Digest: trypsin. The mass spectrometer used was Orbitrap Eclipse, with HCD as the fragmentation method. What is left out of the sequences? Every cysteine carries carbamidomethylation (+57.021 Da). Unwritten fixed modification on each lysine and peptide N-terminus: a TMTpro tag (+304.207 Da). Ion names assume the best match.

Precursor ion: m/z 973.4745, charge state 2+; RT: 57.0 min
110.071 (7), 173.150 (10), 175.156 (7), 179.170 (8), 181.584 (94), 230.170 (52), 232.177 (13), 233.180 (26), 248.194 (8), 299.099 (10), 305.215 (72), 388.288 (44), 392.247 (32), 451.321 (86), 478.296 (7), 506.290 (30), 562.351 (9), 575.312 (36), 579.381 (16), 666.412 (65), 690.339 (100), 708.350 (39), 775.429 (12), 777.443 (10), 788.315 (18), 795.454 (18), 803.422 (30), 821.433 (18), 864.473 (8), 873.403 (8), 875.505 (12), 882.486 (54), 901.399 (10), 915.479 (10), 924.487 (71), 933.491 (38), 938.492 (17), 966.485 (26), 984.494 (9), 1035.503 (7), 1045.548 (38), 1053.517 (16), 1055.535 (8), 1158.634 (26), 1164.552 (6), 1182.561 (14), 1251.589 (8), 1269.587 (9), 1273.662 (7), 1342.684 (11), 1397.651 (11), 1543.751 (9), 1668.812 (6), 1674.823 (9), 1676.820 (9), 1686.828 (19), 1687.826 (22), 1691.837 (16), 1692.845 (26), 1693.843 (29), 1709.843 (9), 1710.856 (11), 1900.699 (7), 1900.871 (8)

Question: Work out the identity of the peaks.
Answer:
451.321  y1 +K
579.381  y2 +Q
666.412  y3 +S
795.454  y4 +E
882.486  y5 +S
1045.548  y6 +Y
1158.634  y7 +I
1273.662  y8 +D
392.247  b1 +S
506.290  b2 +N
788.315  b4 +S(ph)D
901.399  b5 +I
562.351  y2-NH3
777.443  y4-H2O
864.473  y5-H2O
1342.684  y9-H3PO4
575.312  b3-H3PO4
690.339  b4-H3PO4
803.422  b5-H3PO4
966.485  b6-H3PO4
1053.517  b7-H3PO4
1182.561  b8-H3PO4
1269.587  b9-H3PO4
1397.651  b10-H3PO4
478.296  a2
873.403  a5
924.487  p-H3PO4++
305.215  intact tag

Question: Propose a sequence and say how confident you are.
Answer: SNS(ph)DIYSESQK
Match confidence: almost certain

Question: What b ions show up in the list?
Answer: b1, b2, b4 and b5.